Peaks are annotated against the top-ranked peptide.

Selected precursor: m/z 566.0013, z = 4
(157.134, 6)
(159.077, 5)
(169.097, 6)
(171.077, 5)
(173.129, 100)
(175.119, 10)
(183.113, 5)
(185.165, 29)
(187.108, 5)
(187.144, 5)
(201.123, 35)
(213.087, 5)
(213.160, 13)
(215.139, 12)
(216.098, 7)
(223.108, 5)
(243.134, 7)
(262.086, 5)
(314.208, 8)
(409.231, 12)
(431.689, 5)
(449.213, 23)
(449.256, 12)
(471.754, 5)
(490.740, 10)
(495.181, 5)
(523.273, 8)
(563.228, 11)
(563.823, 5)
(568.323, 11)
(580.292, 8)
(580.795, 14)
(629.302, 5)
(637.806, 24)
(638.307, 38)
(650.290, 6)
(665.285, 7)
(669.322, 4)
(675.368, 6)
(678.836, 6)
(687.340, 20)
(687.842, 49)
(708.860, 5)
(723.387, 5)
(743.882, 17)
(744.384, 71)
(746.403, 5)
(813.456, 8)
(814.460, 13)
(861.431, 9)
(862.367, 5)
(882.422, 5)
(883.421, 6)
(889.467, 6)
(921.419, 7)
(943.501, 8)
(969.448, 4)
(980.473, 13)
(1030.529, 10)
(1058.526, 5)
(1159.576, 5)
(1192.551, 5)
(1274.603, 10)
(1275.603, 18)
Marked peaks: 980.473 y8+; 409.231 y3+; 490.740 y8++; 175.119 y1+; 523.273 y4+; 921.419 y16++; 883.421 y7+; 1192.551 y10+; 723.387 y6+; 159.077 b2+
Assignment: ASTC(+57.02)PDVSHNPDPC(+57.02)SLNPHR
Reliability: 90%
Formula: C91H141N31O33S2; Theoretical neutral mass: 2259.9749 Da; Peptide ends: one end was not made by the enzyme

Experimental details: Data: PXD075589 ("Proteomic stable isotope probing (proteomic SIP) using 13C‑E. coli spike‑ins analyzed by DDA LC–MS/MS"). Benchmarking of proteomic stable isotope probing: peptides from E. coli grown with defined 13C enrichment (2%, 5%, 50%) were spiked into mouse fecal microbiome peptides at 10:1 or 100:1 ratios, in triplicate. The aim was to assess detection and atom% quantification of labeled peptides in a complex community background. Fecal and culture pellets lysed in SDS/DTT with sonication, TCA/acetone precipitation, urea resolubilisation, iodoacetamide alkylation, FASP trypsin digestion, desalting; spike-in mixes analysed by nanoLC-MS/MS (XSelect CSH C18) on Orbitrap Fusion in DDA mode. Recorded for this sample: organism: mouse gut microbiome with Escherichia coli spike-in; material: feces peptides spiked with E. coli peptides; treatment: 13C-labeled E. coli peptide spike-in; dose: 2 atom% 13C. Proteins were subjected to digestion with trypsin. Fragmentation: HCD; instrument: Orbitrap Fusion.